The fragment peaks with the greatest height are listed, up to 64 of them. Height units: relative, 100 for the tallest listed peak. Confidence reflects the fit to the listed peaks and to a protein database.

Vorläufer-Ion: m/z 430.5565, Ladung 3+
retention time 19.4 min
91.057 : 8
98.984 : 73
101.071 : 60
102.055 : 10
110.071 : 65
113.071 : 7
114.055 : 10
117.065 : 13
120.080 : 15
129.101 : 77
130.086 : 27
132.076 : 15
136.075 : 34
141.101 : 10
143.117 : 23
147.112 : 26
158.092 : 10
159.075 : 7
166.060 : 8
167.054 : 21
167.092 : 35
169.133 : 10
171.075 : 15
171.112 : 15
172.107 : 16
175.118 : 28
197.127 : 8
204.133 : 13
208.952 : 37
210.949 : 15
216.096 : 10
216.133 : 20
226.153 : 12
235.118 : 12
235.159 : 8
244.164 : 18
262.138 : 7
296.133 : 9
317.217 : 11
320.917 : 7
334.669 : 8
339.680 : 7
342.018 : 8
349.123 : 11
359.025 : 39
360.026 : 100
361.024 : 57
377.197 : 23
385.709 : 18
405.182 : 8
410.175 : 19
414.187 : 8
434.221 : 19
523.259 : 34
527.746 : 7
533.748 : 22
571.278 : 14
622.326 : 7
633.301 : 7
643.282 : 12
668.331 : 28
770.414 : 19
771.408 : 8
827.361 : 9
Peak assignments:
m/z 147.112: y1
m/z 377.197: y3
m/z 434.221: y4
m/z 571.278: y5
m/z 668.331: y6
m/z 334.669: y6^2+
m/z 296.133: b2
m/z 410.175: b3
m/z 523.259: b4
m/z 622.326: b5
m/z 129.101: y1-18
m/z 130.086: y1-17
m/z 167.092: a1
m/z 102.055: imm. E
m/z 110.071: imm. H
ID: H(+57.02)TNLVPHGTEK
How sure: 0.55
Runners-up: (+57.02)-HTNLVPHGTEK 0.15
Too few site-determining ions to place the modification firmly.
Precursor neutral mass: 1288.648 Da

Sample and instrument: The protease used was trypsin. How were the spectra acquired? On Q Exactive, using HCD.